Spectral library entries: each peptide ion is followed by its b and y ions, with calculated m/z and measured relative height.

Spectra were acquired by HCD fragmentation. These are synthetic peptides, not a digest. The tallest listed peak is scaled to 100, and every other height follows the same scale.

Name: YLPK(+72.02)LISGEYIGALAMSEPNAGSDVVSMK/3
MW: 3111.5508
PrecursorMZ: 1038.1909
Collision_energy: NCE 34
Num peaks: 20
147.113 51 y1
277.155 10 b2
365.185 26 y3
464.254 14 y4
552.771 26 y11^2
563.322 12 y5
687.408 10 b5
703.882 15 b12^2
800.492 11 b6
893.440 16 y9
1007.483 20 y10
1020.492 18 y20^2
1073.588 29 b9
1104.535 100 y11
1174.596 17 b22^2
1236.651 26 b10
1320.610 35 y13
1451.651 17 y14
1477.794 19 b13
1522.688 20 y15

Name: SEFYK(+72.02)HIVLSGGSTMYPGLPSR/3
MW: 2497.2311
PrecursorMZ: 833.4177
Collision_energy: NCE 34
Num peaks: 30
175.119 14 y1
217.082 12 b2
313.685 13 y6^2
359.204 26 y3
364.150 5 b3
395.216 4 y7^2
472.288 3 y4
489.240 2 b7^2
511.260 2 y9^2
527.214 2 b4
529.309 13 y5
538.774 2 b8^2
626.362 100 y6
695.854 1 b12^2
727.330 3 b5
761.390 6 y15^2
789.425 35 y7
864.389 15 b6
920.466 23 y8
977.473 23 b7
1021.514 9 y9
1076.541 24 b8
1108.546 5 y10
1165.567 5 y11
1189.625 11 b9
1222.589 9 y12
1276.657 4 b10
1309.620 8 y13
1390.700 3 b12
1422.705 4 y14

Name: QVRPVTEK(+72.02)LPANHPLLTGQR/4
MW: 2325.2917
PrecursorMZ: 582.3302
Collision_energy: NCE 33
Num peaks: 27
175.119 14 y1
360.199 6 y3
384.235 2 b3
392.737 13 y7^2
401.891 9 y11^3
461.247 9 y4
505.785 4 b8^2
506.291 3 y13^3
518.288 5 y9^2
553.807 7 y10^2
574.331 15 y5
580.357 6 b5
602.333 100 y11^2
646.372 2 b11^2
658.875 13 y12^2
681.404 3 b6
687.415 7 y6
758.933 4 y13^2
784.468 90 y7
810.447 34 b7
921.526 11 y8
1010.563 20 b8
1012.568 3 b18^2
1035.569 5 y9
1106.607 4 y10
1123.647 5 b9
1203.659 5 y11

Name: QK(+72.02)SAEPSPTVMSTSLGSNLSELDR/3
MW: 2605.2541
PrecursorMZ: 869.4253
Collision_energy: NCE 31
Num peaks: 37
175.119 59 y1
244.129 5 b4^2
290.146 11 y2
329.182 32 b2
357.177 5 b6^2
400.693 6 b7^2
403.230 17 y3
487.251 5 b4
499.743 19 b9^2
532.273 34 y4
549.277 36 b10^2
552.288 2 y10^2
614.798 9 b11^2
616.294 58 b5
619.305 22 y5
658.314 24 b12^2
713.346 4 b6
732.389 9 y6
752.353 1 b14^2
755.364 3 y14^2
800.378 29 b7
846.432 19 y7
933.464 35 y8
990.485 100 y9
998.479 10 b9
1097.547 10 b10
1102.523 8 b21^2
1103.569 22 y10
1139.547 2 y22^2
1190.601 28 y11
1228.588 4 b11
1239.605 5 y23^2
1291.649 20 y12
1378.681 18 y13
1416.667 3 b13
1509.721 5 y14
1608.790 3 y15

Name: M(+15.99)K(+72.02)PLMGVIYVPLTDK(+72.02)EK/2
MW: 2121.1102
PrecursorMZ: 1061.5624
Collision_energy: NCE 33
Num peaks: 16
147.113 6 y1
348.159 36 b2
476.271 7 y3
558.296 14 b4
591.298 7 y4
689.336 4 b5
692.346 10 y5
845.426 3 b7
902.483 100 y7
1001.551 26 y8
1164.615 27 y9
1277.699 21 y10
1376.767 5 y11
1433.789 17 y12
1564.829 7 y13
1774.966 12 y15

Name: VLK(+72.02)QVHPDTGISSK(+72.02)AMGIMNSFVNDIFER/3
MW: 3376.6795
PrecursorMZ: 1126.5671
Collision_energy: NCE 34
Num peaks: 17
175.119 71 y1
413.276 35 b3
451.230 36 y3
564.314 90 y4
640.403 25 b5
777.462 57 b6
793.384 32 y6
892.452 56 y7
1039.521 35 y8
1126.553 64 y9
1126.574 64 b20^2
1240.596 76 y10
1260.695 35 b11
1371.636 100 y11
1434.759 70 b13
1484.720 25 y12
1541.742 35 y13